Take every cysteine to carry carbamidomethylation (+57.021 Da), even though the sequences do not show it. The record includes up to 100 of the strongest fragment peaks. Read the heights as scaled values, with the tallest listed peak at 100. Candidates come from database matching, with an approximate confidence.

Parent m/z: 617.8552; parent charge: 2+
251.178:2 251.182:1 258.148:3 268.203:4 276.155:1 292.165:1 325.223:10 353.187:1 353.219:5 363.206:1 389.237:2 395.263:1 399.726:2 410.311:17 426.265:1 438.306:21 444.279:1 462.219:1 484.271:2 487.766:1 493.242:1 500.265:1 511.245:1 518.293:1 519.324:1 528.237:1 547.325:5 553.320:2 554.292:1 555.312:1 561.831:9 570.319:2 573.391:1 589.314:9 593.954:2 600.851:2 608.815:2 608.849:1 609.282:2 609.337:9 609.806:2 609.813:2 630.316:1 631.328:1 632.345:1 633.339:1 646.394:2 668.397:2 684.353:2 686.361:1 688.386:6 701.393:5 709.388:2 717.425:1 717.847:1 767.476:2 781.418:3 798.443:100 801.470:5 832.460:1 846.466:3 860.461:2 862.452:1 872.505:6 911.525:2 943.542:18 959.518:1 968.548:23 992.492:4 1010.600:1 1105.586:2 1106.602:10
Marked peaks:
ion	m/z
y2	276.155
y6	688.386
y7	801.470
y8	872.505
y9	943.542
y10	1106.602
b2	292.165
b5	547.325
a5	519.324
precursor-H2O(2+)	608.849
precursor-NH3(2+)	609.337
Possible sequences: {"KYAAIIAEVEK": 0.99}
PTMs: none; Elemental formula: C57H95N13O17; Theoretical neutral mass: 1233.6969 Da; Precursor mass error: -0.8 ppm; Share of listed intensity explained: 18%; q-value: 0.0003

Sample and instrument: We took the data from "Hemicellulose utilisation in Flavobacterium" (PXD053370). Sampled organism(s): Flavobacterium sp. F52. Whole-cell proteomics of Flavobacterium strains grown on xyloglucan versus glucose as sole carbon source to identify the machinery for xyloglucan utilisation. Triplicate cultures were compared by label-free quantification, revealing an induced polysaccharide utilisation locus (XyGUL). Recorded for this sample: material: whole cells; medium: minimal A medium with glucose. Protease: trypsin. These spectra were measured on Orbitrap Fusion.